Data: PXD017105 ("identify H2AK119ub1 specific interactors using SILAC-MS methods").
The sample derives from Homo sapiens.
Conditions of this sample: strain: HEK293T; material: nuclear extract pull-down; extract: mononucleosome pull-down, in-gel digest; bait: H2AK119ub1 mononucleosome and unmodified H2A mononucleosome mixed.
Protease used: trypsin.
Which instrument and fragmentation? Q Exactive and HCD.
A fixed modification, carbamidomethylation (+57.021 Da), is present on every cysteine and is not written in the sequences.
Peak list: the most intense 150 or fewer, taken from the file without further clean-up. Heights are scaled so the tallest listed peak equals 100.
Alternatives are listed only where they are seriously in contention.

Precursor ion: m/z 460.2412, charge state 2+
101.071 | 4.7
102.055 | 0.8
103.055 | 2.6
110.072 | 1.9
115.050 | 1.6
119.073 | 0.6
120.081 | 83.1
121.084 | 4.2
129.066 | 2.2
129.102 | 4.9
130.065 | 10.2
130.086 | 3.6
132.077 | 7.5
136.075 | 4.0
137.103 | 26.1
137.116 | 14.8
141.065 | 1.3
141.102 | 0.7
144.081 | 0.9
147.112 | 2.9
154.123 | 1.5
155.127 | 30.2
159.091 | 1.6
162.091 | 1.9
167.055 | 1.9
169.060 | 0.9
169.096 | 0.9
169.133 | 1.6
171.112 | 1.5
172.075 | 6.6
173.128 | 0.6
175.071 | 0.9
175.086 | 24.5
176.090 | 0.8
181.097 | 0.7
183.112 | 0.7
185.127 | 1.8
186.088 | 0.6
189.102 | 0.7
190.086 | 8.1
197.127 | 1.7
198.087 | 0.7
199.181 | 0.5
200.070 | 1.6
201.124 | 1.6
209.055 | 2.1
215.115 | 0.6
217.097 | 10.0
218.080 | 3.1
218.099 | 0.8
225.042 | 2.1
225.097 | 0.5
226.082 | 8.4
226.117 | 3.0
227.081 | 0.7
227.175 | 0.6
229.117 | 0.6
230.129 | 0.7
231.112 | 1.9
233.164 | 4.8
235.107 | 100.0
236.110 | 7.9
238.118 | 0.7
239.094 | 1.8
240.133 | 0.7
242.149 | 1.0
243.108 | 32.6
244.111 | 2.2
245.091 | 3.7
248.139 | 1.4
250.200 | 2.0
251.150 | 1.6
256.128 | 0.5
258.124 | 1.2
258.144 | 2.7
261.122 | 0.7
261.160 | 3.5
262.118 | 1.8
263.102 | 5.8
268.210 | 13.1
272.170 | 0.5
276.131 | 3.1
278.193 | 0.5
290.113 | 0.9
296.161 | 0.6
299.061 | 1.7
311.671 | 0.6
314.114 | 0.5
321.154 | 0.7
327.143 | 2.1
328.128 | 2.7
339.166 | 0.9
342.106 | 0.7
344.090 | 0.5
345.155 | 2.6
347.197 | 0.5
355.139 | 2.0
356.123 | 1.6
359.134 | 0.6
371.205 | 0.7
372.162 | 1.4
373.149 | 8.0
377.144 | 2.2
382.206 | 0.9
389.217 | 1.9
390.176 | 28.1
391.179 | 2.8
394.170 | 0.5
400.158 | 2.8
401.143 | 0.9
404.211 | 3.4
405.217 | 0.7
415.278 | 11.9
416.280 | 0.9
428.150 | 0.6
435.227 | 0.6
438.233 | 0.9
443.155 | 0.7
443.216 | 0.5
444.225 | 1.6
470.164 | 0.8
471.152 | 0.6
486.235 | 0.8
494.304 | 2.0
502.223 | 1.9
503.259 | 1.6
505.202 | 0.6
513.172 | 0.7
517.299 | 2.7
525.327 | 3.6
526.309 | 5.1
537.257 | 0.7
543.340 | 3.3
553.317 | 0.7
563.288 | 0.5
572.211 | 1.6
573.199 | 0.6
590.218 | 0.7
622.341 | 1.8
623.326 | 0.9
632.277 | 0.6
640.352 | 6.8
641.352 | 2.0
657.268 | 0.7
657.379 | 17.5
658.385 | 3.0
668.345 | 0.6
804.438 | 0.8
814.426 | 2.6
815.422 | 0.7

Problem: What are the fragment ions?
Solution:
| m/z | ion |
|---|---|
| 155.127 | y1 |
| 268.210 | y2 |
| 415.278 | y3 |
| 543.340 | y4 |
| 272.170 | y4^2+ |
| 657.379 | y5 |
| 263.102 | b2 |
| 377.144 | b3 |
| 505.202 | b4 |
| 137.116 | y1-H2O |
| 250.200 | y2-H2O |
| 525.327 | y4-H2O |
| 526.309 | y4-NH3 |
| 640.352 | y5-NH3 |
| 245.091 | b2-H2O |
| 359.134 | b3-H2O |
| 235.107 | a2 |
| 215.115 | int. NQ-CO |
| 233.164 | int. FI-CO |
| 243.108 | int. NQ |
| 248.139 | int. QF-CO |
| 261.160 | int. FI |
| 262.118 | int. FN |
| 276.131 | int. QF |
| 389.217 | int. QFI |
| 390.176 | int. FNQ |
| 503.259 | int. NQFI |
| 101.071 | imm. Q |
| 120.081 | imm. F |
| 121.084 | imm. F iso1 |
| 236.110 | a2 iso1 |
| 244.111 | int. NQ iso1 |
| 391.179 | int. FNQ iso1 |
| 416.280 | y3 iso1 |
| 641.352 | y5-NH3 iso1 |
| 658.385 | y5 iso1 |

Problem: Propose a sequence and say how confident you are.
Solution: DFNQFIK(+8)
Match confidence: almost certain